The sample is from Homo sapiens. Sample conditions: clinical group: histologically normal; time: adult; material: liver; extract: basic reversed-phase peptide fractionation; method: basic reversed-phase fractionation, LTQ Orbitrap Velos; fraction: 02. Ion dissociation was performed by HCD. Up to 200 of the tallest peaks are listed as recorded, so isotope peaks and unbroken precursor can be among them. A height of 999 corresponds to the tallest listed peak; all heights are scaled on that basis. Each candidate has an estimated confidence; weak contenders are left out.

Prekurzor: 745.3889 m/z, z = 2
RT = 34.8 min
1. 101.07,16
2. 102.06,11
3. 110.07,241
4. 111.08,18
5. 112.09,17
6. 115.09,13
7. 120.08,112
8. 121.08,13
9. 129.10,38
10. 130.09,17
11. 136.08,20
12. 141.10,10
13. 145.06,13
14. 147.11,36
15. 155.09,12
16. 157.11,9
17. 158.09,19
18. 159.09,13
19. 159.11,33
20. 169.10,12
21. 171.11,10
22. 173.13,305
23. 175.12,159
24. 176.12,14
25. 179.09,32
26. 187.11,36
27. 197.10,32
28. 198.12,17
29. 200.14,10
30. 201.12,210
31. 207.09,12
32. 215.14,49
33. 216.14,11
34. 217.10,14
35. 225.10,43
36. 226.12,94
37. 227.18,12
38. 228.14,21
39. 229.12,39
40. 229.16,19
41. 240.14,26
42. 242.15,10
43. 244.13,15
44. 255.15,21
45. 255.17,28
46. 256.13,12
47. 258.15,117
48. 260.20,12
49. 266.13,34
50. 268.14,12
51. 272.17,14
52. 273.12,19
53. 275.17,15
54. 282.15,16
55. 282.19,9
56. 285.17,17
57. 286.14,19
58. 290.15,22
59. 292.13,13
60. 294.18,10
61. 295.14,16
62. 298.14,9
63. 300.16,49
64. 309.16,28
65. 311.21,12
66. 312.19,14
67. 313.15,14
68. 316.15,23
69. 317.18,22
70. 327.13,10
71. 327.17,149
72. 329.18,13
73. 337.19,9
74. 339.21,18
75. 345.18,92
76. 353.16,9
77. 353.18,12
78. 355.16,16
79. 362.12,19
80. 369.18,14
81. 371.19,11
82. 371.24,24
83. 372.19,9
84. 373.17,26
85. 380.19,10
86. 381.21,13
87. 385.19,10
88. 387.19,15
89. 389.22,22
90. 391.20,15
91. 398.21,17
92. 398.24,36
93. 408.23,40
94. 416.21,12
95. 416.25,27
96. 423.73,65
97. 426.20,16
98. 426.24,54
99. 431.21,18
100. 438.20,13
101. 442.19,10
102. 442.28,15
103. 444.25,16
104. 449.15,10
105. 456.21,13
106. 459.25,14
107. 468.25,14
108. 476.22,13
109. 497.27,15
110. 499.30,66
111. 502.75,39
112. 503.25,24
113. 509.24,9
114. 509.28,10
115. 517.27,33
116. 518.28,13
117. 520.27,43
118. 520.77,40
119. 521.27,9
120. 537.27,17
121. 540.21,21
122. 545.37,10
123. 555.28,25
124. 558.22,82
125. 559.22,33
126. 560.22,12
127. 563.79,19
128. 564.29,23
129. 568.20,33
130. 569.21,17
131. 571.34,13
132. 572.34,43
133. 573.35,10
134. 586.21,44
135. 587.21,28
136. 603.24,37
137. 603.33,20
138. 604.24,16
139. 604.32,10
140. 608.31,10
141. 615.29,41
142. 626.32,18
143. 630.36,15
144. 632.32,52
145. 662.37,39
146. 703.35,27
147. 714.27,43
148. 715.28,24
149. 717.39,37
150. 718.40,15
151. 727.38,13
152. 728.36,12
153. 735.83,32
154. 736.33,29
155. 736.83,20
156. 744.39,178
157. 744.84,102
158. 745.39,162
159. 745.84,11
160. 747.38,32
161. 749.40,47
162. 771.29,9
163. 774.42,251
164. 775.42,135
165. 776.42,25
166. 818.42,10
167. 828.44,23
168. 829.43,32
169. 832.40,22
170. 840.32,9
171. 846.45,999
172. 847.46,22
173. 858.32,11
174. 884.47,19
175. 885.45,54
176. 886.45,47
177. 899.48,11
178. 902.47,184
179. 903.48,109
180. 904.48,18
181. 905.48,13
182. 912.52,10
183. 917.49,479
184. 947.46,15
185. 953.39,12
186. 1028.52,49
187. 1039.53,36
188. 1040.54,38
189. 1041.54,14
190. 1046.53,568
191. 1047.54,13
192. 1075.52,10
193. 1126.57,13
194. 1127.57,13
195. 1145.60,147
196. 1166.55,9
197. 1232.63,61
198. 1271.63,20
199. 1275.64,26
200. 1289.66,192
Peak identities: {"112.09": "imm(R-NH3)", "136.08": "imm(Y)", "141.10": "int AP-CO", "145.06": "int GS", "159.11": "int SV-CO", "169.10": "int AP", "171.11": "int LG", "173.13": "a2", "187.11": "int SV", "201.12": "b2", "215.14": "y2", "226.12": "int GSV-H2O", "229.12": "int VQ[+0.9840]", "240.14": "b3-H2O", "244.13": "int GSV", "256.13": "int APS", "258.15": "b3", "285.17": "int GAR", "292.13": "int YGA", "298.14": "int Q[+0.9840]AP", "300.16": "int VQ[+0.9840]A", "316.15": "int SVQ[+0.9840]", "317.18": "a4", "327.17": "b4-H2O", "345.18": "b4", "371.24": "y3", "373.17": "int GSVQ[+0.9840]", "387.19": "int SVQ[+0.9840]A", "416.25": "a5", "423.73": "y8 2+", "426.24": "b5-H2O", "442.28": "y4", "444.25": "b5", "459.25": "y9 2+", "476.22": "int PSYGA", "499.30": "y5", "555.28": "b6-H2O", "608.31": "y12-NH3 2+", "626.32": "b7-H2O", "632.32": "int PSYGAR", "662.37": "y6", "745.39": "parent 2+", "749.40": "y7", "828.44": "y8-H2O", "829.43": "y8-NH3", "846.45": "y8", "847.46": "y8 M+1", "899.48": "y9-H2O", "917.49": "y9", "1028.52": "y10-H2O", "1046.53": "y10", "1047.54": "y10 M+1", "1145.60": "y11", "1232.63": "y12", "1271.63": "y13-H2O", "1275.64": "b13", "1289.66": "y13"}
Best match: SLGSVQ[+0.9840]APSYGARPV (99%)
Elemental formula: C65H104N18O22; Calculated monoisotopic mass: 1488.7573 Da; Precursor mass error: +4.0 ppm; Protein match: Keratin, type I cytoskeletal 18 (KRT18, P05783)